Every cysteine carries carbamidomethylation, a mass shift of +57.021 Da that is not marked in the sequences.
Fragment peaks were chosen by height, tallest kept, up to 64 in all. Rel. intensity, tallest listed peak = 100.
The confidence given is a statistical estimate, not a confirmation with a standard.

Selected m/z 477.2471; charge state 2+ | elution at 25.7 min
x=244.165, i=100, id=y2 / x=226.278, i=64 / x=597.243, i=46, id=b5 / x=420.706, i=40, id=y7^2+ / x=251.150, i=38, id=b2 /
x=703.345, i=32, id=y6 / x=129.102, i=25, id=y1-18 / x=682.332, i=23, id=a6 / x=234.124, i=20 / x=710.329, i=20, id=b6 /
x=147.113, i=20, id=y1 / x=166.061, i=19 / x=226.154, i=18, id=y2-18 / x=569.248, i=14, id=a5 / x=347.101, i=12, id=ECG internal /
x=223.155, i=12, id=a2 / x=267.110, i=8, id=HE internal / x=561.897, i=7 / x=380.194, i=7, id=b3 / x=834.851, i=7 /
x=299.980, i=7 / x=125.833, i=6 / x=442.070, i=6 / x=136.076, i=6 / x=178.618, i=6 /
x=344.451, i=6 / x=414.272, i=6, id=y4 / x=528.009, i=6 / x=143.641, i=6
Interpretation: LHECGIPK
P(correct): 0.99
Chemical formula: C41H68N12O12S | Precursor mass error: -0.4 ppm | Cleavages seen: 7 of 7 | Observed mass: 952.480 Da

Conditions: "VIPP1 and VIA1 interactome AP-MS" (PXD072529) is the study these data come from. The study's record names Synechocystis sp. PCC 6803 and Chlamydomonas reinhardtii. The digestion used trypsin. Dissociation method: HCD.